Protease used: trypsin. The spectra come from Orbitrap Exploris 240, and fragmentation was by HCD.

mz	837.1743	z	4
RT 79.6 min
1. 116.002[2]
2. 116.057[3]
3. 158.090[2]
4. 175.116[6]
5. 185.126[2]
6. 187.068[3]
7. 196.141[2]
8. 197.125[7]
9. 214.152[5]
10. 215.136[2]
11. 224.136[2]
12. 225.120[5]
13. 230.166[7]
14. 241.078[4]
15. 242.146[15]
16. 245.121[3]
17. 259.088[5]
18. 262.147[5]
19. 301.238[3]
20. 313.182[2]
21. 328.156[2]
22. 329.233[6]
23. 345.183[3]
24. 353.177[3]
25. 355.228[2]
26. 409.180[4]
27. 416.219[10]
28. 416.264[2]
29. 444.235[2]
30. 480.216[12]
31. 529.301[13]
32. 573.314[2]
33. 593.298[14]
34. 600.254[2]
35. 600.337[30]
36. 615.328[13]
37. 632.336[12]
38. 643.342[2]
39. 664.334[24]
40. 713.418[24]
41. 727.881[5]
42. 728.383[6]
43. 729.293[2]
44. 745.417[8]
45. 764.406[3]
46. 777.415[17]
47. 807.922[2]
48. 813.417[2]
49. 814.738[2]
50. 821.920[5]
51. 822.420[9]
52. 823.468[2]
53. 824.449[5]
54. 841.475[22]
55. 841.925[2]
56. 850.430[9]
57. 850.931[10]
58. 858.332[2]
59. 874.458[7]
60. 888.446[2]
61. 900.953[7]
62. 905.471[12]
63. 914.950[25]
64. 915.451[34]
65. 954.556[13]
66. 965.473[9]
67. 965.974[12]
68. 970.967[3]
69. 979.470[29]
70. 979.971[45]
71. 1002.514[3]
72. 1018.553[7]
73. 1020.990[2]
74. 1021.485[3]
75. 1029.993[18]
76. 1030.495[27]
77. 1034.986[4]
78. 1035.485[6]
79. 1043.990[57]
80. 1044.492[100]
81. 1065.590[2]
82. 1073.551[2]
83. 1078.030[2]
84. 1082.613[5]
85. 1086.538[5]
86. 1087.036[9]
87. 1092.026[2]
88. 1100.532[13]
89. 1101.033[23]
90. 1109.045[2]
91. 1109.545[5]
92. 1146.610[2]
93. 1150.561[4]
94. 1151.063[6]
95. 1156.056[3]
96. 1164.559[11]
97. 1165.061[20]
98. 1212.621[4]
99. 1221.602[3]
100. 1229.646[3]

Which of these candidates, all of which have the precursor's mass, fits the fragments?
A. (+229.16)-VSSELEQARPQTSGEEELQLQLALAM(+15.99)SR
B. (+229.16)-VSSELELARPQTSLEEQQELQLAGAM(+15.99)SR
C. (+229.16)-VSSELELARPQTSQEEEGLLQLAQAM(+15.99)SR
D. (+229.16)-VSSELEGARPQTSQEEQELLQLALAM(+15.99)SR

Candidate A. For the b and y ions, the match counts are 27 for A, 10 for B, 12 for C and 19 for D.

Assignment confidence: very high
Peak assignments: {"175.116": "y1", "262.147": "y2", "409.180": "y3", "480.216": "y4", "593.298": "y5", "664.334": "y6", "777.415": "y7", "905.471": "y8", "1018.553": "y9", "1146.610": "y10", "329.233": "b1", "416.264": "b2", "632.336": "b4", "745.417": "b5", "874.458": "b6", "1002.514": "b7", "1073.551": "b8", "1229.646": "b9", "615.328": "b9²⁺", "727.881": "b11²⁺", "821.920": "b13²⁺", "850.430": "b14²⁺", "914.950": "b15²⁺", "979.470": "b16²⁺", "1043.990": "b17²⁺", "1100.532": "b18²⁺", "1164.559": "b19²⁺", "158.090": "y1-NH3", "245.121": "y2-NH3", "345.183": "y3-CH4SO", "416.219": "y4-CH4SO", "529.301": "y5-CH4SO", "600.337": "y6-CH4SO", "713.418": "y7-CH4SO", "841.475": "y8-CH4SO", "888.446": "y8-NH3", "444.235": "y8-H2O²⁺", "954.556": "y9-CH4SO", "1082.613": "y10-CH4SO", "1212.621": "b9-NH3", "1034.986": "b17-H2O²⁺", "1035.485": "b17-NH3²⁺", "1092.026": "b18-NH3²⁺", "1156.056": "b19-NH3²⁺", "301.238": "a1", "313.182": "internal QLA", "355.228": "internal LQL", "600.254": "internal PQTSGE", "230.166": "tag ion", "728.383": "b11²⁺ M+1", "822.420": "b13²⁺ M+1", "850.931": "b14²⁺ M+1", "915.451": "b15²⁺ M+1", "979.971": "b16²⁺ M+1", "1044.492": "b17²⁺ M+1", "1101.033": "b18²⁺ M+1", "1165.061": "b19²⁺ M+1"}